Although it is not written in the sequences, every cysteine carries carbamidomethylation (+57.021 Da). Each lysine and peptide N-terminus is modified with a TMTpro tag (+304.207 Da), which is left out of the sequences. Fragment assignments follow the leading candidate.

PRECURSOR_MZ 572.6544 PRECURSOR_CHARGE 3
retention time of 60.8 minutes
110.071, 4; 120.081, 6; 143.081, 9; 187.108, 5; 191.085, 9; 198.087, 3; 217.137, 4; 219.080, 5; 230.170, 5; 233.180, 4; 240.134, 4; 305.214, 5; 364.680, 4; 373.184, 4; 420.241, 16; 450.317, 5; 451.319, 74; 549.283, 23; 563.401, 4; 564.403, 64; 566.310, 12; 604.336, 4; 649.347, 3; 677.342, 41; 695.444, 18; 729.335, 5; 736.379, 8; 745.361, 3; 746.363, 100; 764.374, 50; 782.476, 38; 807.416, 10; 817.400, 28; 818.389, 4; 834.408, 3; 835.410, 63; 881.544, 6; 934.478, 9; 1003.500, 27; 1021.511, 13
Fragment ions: y1 (451.319), y2 (564.403), y3 (695.444), y4 (782.476), y5 (881.544), b1 (420.241), b2 (549.283), b3 (677.342), b4 (764.374), b5 (835.410), b6 (934.478), b7 (1021.511), b4-H2O (746.363), b5-H2O (817.400), b5-NH3 (818.389), b7-H2O (1003.500), a3 (649.347), a4 (736.379), a5 (807.416), VS internal (187.108), SM-CO internal (191.085), SM internal (219.080), tag ion (305.214)
Rank 1: DEQSAVSMLK
Match confidence: 99%
Modifications: only the fixed ones
Precursor error: -0.4 ppm
Matched intensity: 88%
Bonds covered: 9 of 9
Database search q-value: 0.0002
Neutral mass: 1714.941 Da
Residues the ladder does not order: none

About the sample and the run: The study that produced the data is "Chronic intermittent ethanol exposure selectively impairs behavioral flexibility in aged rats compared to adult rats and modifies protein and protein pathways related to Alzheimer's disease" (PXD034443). Species: Rattus norvegicus. Recorded for this sample: material: hippocampus; time: aged (70 weeks old at start); tmt mix: ethanol gavage and water gavage rats; fraction: 23. Proteins were cut into peptides with trypsin. The mass spectrometer was Q Exactive HF.